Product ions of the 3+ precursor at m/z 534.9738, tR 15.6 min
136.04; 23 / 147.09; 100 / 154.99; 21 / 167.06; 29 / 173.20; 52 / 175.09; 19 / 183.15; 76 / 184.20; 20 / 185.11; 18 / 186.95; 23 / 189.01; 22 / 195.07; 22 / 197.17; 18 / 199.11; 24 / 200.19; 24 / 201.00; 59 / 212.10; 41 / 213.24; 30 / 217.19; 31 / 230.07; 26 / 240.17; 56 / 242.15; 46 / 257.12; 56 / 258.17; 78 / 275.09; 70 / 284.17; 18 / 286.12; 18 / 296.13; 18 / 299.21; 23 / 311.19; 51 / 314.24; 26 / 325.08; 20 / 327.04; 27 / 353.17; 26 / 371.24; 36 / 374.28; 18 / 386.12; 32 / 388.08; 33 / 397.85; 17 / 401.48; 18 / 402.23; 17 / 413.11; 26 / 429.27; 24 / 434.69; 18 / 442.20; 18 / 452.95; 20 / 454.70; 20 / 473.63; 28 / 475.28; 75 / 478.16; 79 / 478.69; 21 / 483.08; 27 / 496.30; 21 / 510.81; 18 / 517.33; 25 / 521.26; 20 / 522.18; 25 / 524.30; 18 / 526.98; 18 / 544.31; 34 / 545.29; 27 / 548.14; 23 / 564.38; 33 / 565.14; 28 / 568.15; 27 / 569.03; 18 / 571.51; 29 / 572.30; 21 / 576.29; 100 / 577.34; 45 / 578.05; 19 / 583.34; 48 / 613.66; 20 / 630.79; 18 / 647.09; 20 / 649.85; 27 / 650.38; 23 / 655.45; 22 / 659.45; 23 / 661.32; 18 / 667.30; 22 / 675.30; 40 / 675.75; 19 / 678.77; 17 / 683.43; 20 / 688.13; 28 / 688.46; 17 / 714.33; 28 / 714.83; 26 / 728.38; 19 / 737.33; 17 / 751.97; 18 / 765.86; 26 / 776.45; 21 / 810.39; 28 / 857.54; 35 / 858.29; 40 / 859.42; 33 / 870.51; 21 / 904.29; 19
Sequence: QTLKEVQTVTSIQK 0.99
Chemical formula: C69H123N19O24
Theoretical neutral mass: 1601.8988 Da
Precursor error: +0.5 ppm
Explained intensity: 20%
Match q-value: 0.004
Source protein: Ribosome quality control complex subunit NEMF (NEMF, O60524)
Taxon: Homo sapiens
Measured neutral mass: 1601.900 Da
Residues whose order the peaks leave open: Q1-T2, K4-V6
Annotation:
147.09 y1
230.07 b2
257.12 y2-H2O
275.09 y2
388.08 y3
452.95 y8++
475.28 y4
576.29 y5
577.34 y5 13C
630.79 y11++
675.30 y6
776.45 y7

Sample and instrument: Sample species: Homo sapiens. Sample conditions: strain: U2OS; material: cell lysate immunoprecipitate; treatment: neocarzinostatin; time: 2 h; antibody: control IgG; extract: immunoprecipitation, on-bead digestion. Protein cleavage by trypsin. Precursors were fragmented using HCD; instrument: Orbitrap Fusion Lumos. Fragments were measured at unit resolution, so match them within 0.5 m/z.